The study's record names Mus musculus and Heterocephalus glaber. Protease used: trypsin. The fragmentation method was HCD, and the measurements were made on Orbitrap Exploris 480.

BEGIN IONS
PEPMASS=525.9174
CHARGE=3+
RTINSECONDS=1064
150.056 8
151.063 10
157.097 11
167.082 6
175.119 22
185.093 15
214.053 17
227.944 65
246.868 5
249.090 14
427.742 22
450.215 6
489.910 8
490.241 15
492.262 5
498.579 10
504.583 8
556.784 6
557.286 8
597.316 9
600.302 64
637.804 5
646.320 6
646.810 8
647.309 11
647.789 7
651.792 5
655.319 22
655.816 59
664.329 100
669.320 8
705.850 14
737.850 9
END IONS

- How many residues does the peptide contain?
  Its length is 12 residues.

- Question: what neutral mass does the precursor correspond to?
  M = (m/z − 1.00728) × 3 = 1574.730 Da.

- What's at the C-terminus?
  R (arginine).

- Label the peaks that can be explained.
  175.119,y1
185.093,b2-CH4SO
249.090,b2
427.742,y6(2+)
492.262,y7(2+)
504.583,precursor-CH4SO(3+)
556.784,y8(2+)
557.286,y8(2+) iso1
600.302,y9(2+)
655.319,y10-H2O(2+)
655.816,y10-NH3(2+)
664.329,y10(2+)
705.850,y11-CH4SO(2+)
737.850,y11(2+)

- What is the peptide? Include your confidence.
  * TM[+15.9949]QSEETRVWHR (99%)

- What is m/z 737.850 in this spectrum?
  The annotation at m/z 737.850 is y11(2+), which stands for the last 11 residues (MQSEETRVWHR), charge 2+.

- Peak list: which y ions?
  y1, y6, y7, y8, y9, y10 and y11.

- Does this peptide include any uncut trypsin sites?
  1 found, after R8.